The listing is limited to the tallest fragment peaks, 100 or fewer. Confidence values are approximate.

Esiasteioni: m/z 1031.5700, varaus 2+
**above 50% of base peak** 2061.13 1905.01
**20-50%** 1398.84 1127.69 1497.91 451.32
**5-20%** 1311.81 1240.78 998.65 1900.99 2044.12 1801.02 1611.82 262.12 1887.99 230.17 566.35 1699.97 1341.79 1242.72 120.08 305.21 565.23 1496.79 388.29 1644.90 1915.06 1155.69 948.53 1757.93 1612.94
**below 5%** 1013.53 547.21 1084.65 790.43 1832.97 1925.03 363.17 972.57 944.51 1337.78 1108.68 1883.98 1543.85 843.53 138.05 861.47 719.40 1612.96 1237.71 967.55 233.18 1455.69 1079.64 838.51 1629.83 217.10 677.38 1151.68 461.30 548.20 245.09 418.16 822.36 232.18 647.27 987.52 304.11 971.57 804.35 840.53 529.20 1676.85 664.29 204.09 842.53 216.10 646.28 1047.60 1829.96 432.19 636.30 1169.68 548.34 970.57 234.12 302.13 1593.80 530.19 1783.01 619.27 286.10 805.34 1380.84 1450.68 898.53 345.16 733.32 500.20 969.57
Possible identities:
* FNTSDVSAIEK[TMTpro]DK[TMTpro]	99%
Modified residues: a TMTpro tag on K11 and a TMTpro tag on K13; Molecular formula: C78[13C]14H150N18[15N]4O30; Monoisotopic mass: 2061.1239 Da; Intensity explained: 46%; Backbone bonds with an ion: 12 of 12; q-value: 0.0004; Protein's organism: Rattus norvegicus; Precursor neutral mass: 2061.125 Da; Stretches of unproven order: none
Fragment assignments: 120.08 is imm F | 216.10 is internal-NT | 234.12 is a2 | 245.09 is b2-NH3 | 262.12 is b2 | 286.10 is internal-TSD-H2O | 302.13 is internal-SDV | 304.11 is internal-TSD | 305.21 is whole tag | 345.16 is b3-H2O | 363.17 is b3 | 418.16 is internal-NTSD | 432.19 is b4-H2O | 451.32 is y1 | 547.21 is b5-H2O | 548.20 is b5-NH3 | 548.34 is y2-H2O | 565.23 is b5 | 566.35 is y2 | 636.30 is a6 | 646.28 is b6-H2O | 647.27 is b6-NH3 | 664.29 is b6 | 677.38 is internal-EK[TMTpro]D | 733.32 is b7-H2O | 804.35 is b8-H2O | 805.34 is b8-NH3 | 822.36 is b8 | 998.65 is y3 | 1127.69 is y4 | 1240.78 is y5 | 1311.81 is y6 | 1380.84 is y7-H2O | 1398.84 is y7 | 1496.79 is b11 | 1497.91 is y8 | 1593.80 is b12-H2O | 1611.82 is b12 | 1612.94 is y9 | 1699.97 is y10 | 1783.01 is y11-H2O | 1801.02 is y11 | 1915.06 is y12

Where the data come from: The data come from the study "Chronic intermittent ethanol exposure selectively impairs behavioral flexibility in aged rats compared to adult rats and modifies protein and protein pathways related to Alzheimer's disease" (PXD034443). Source organism: Rattus norvegicus. Experimental condition: material: hippocampus; time: young adult (8 weeks old at start); tmt mix: ethanol gavage and water gavage rats; fraction: 20. Protein cleavage by trypsin. Data acquired on Q Exactive HF.